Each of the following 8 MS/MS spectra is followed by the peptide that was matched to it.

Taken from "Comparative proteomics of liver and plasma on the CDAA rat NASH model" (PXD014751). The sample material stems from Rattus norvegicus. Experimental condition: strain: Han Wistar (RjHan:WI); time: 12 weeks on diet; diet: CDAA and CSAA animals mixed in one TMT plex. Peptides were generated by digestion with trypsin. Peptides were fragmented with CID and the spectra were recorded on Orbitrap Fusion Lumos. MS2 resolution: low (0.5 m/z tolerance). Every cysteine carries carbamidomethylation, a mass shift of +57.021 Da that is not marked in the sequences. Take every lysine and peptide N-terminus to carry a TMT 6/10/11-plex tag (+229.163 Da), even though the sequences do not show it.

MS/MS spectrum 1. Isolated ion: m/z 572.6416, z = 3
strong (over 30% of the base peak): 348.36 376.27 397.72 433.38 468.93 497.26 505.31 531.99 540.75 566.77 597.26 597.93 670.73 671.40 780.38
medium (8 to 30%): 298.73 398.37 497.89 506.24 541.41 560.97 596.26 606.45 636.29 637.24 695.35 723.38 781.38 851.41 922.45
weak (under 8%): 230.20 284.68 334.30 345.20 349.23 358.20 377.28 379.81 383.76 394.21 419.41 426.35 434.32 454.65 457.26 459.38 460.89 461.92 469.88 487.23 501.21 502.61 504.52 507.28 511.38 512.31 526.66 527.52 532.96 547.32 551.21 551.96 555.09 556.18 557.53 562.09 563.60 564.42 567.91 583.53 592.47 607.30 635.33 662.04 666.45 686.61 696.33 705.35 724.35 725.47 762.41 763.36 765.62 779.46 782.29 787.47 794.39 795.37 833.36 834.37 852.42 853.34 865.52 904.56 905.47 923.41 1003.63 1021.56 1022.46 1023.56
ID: DNHVVAAGSMEK
Confidence: very high
PTMs: only the fixed ones | Theoretical neutral mass: 1714.9078 Da | Matched intensity: 79% | Bonds covered: 10 of 11 | Protein match: Nicotinate-nucleotide pyrophosphorylase [carboxylating] (Qprt, Q5I0M2) | Position in protein: 172-183
Peak identities:
376.27 → y1+
505.31 → y2+
636.29 → y3+
723.38 → y4+
780.38 → y5+
851.41 → y6+
426.35 → y6++
922.45 → y7+
461.92 → y7++
1021.56 → y8+
511.38 → y8++
560.97 → y9++
345.20 → b1+
596.26 → b3+
298.73 → b3++
695.35 → b4+
348.36 → b4++
794.39 → b5+
397.72 → b5++
865.52 → b6+
433.38 → b6++
468.93 → b7++
497.26 → b8++
540.75 → b9++
606.45 → b10++
670.73 → b11++
705.35 → y4-H2O+
762.41 → y5-H2O+
531.99 → b9-H2O++
597.26 → b10-H2O++
566.77 → parent-H2O+++
377.28 → y1+ isotope
506.24 → y2+ isotope
637.24 → y3+ isotope
696.33 → b4+ isotope
724.35 → y4+ isotope
781.38 → y5+ isotope
795.37 → b5+ isotope
852.42 → y6+ isotope
923.41 → y7+ isotope
1022.46 → y8+ isotope

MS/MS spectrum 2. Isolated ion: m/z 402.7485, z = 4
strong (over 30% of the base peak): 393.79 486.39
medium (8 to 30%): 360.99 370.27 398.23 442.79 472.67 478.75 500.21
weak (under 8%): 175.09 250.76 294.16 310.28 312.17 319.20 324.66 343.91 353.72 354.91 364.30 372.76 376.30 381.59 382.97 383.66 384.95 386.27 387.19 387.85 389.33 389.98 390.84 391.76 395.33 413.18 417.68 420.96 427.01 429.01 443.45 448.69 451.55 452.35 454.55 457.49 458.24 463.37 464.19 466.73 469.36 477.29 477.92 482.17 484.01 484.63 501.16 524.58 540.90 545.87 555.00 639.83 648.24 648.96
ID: KVVVSHSTHR
Confidence: very high
PTMs: only the fixed ones | Theoretical neutral mass: 1606.9673 Da | Matched intensity: 56% | Bonds covered: 7 of 9 | Protein match: Eukaryotic translation initiation factor 3 subunit M (Eif3m, A6HNV6) | Position in protein: 331-340
Peak identities:
175.09 → y1+
312.17 → y2+
413.18 → y3+
500.21 → y4+
393.79 → b3++
442.79 → b4++
486.39 → b5++
370.27 → b6+++
478.75 → b9+++
398.23 → parent-H2O++++
501.16 → y4+ isotope

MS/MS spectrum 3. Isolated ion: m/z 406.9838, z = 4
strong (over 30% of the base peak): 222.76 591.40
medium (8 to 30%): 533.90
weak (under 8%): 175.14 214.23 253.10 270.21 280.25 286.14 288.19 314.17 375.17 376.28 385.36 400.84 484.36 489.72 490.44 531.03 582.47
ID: SKYNDDIRR
Confidence: high
PTMs: only the fixed ones | Theoretical neutral mass: 1623.9098 Da | Matched intensity: 88% | Bonds covered: 3 of 8 | Protein match: Mitochondrial fission 1 protein (Fis1, P84817) | Position in protein: 45-53
Peak identities:
175.14 → y1+
222.76 → y3++
280.25 → y4++
533.90 → b5++
591.40 → b6++
484.36 → b8+++

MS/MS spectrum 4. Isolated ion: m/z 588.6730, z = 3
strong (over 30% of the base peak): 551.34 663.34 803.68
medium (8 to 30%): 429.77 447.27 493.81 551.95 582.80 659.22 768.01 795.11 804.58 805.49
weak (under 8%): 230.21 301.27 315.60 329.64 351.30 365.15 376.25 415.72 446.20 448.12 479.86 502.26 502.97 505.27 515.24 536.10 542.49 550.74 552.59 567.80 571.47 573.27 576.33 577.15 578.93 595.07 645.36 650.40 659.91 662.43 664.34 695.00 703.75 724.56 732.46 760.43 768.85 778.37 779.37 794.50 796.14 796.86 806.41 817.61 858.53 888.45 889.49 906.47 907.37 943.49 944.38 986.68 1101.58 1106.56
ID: AKAEQDSEAK
Confidence: very high
PTMs: only the fixed ones | Theoretical neutral mass: 1763.0034 Da | Matched intensity: 51% | Bonds covered: 9 of 9 | Protein match: Serine beta-lactamase-like protein LACTB, mitochondrial (Lactb, D3ZFJ6) | Position in protein: 268-277
Peak identities:
376.25 → y1+
447.27 → y2+
576.33 → y3+
663.34 → y4+
778.37 → y5+
906.47 → y6+
1106.56 → y8+
732.46 → y9++
365.15 → b3++
429.77 → b4++
493.81 → b5++
1101.58 → b6+
551.34 → b6++
659.22 → b8++
695.00 → b9++
645.36 → y4-H2O+
650.40 → b8-H2O++
582.80 → parent-H2O+++
448.12 → y2+ isotope
577.15 → y3+ isotope
664.34 → y4+ isotope
779.37 → y5+ isotope
907.37 → y6+ isotope

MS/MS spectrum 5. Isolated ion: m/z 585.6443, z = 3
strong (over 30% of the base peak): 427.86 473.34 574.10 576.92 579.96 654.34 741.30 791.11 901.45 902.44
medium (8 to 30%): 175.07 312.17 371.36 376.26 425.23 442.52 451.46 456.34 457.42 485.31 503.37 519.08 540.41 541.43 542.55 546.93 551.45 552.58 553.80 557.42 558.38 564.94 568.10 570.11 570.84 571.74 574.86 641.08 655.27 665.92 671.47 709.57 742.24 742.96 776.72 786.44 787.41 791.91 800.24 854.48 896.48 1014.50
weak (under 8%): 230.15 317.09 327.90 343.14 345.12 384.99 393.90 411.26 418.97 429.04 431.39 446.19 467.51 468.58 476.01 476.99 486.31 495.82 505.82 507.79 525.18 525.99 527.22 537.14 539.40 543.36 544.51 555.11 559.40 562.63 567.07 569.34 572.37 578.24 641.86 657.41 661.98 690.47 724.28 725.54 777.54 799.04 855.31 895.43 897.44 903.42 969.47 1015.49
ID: LLTNDDLSNDIHR
Confidence: very high
PTMs: only the fixed ones | Theoretical neutral mass: 1753.9162 Da | Matched intensity: 51% | Bonds covered: 11 of 12 | Protein match: 25-hydroxycholesterol 7-alpha-hydroxylase (Cyp7b1, Q63688) | Position in protein: 33-45
Peak identities:
175.07 → y1+
312.17 → y2+
425.23 → y3+
540.41 → y4+
654.34 → y5+
741.30 → y6+
371.36 → y6++
854.48 → y7+
427.86 → y7++
969.47 → y8+
485.31 → y8++
456.34 → b2+
557.42 → b3+
671.47 → b4+
786.44 → b5+
901.45 → b6+
451.46 → b6++
1014.50 → b7+
507.79 → b7++
551.45 → b8++
665.92 → b10++
791.11 → b12++
539.40 → b3-H2O+
579.96 → parent-H2O+++
655.27 → y5+ isotope
742.24 → y6+ isotope
787.41 → b5+ isotope
855.31 → y7+ isotope
902.44 → b6+ isotope
1015.49 → b7+ isotope

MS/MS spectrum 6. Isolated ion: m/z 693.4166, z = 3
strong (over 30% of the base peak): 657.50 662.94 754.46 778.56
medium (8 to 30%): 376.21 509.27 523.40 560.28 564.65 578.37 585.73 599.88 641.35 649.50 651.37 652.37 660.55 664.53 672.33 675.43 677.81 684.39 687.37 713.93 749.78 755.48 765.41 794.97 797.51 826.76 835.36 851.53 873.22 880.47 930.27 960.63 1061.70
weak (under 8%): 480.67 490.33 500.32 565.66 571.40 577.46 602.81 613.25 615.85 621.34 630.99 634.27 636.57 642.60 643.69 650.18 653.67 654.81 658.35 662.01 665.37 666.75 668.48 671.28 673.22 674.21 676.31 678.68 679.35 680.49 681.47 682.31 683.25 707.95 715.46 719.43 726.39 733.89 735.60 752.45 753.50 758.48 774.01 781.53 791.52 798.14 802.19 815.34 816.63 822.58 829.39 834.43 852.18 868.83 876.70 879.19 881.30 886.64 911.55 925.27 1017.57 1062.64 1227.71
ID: AGLGILPPLHDIEFK
Confidence: very high
PTMs: only the fixed ones | Theoretical neutral mass: 2077.2341 Da | Matched intensity: 46% | Bonds covered: 9 of 14 | Protein match: Cytochrome P450 7A1 (Cyp7a1, P18125) | Position in protein: 484-498
Peak identities:
376.21 → y1+
523.40 → y2+
652.37 → y3+
765.41 → y4+
880.47 → y5+
1017.57 → y6+
509.27 → y6++
1227.71 → y8+
662.94 → y9++
719.43 → y10++
641.35 → b5+
754.46 → b6+
851.53 → b7+
1061.70 → b9+
599.88 → b10++
657.50 → b11++
713.93 → b12++
778.56 → b13++
687.37 → parent-H2O+++
755.48 → b6+ isotope
881.30 → y5+ isotope
1062.64 → b9+ isotope

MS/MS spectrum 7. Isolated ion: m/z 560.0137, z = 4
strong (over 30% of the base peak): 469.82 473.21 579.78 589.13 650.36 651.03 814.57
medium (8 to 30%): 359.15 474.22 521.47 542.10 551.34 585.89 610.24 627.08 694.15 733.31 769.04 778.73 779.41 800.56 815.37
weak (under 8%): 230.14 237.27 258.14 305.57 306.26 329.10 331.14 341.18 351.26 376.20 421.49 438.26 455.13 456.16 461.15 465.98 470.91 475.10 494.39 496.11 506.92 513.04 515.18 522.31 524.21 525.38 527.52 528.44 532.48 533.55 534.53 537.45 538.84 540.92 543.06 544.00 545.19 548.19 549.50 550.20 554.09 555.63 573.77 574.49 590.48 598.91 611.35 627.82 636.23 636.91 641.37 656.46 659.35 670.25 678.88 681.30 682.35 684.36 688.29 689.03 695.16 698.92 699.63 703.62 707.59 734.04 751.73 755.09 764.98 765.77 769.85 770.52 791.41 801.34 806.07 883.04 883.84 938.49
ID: EWRPQDEEPCAHPNSR
Confidence: very high
PTMs: only the fixed ones | Theoretical neutral mass: 2236.0283 Da | Matched intensity: 55% | Bonds covered: 10 of 15 | Protein match: Phosphoenolpyruvate carboxykinase, cytosolic [GTP] (Pck1, P07379) | Position in protein: 390-405
Peak identities:
376.20 → y3+
473.21 → y4+
610.24 → y5+
681.30 → y6+
938.49 → y8+
469.82 → y8++
769.04 → y13++
627.08 → y15+++
359.15 → b1+
545.19 → b2+
521.47 → b6++
585.89 → b7++
650.36 → b8++
778.73 → b10++
814.57 → b11++
589.13 → b12+++
474.22 → y4+ isotope
611.35 → y5+ isotope
682.35 → y6+ isotope

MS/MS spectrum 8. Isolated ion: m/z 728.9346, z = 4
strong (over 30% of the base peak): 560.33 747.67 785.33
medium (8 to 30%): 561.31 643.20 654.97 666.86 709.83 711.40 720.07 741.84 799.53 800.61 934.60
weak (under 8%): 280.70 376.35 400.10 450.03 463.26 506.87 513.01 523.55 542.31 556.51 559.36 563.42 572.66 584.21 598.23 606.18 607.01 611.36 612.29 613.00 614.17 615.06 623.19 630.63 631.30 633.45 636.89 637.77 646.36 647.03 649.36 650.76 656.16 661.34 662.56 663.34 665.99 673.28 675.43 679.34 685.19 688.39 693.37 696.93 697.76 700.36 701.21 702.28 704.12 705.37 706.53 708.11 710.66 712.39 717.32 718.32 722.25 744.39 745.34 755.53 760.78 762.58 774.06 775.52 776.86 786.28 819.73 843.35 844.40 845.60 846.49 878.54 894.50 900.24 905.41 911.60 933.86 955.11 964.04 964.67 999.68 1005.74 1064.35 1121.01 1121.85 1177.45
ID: AVLSAVELLDKSNQAELLPSK
Confidence: very high
PTMs: only the fixed ones | Theoretical neutral mass: 2911.7203 Da | Matched intensity: 16% | Bonds covered: 4 of 20 | Protein match: Inter alpha-trypsin inhibitor, heavy chain 4 (Itih4, F7EYF5) | Position in protein: 355-375
Peak identities:
376.35 → y1+
463.26 → y2+
560.33 → y3+
799.53 → b11++
561.31 → y3+ isotope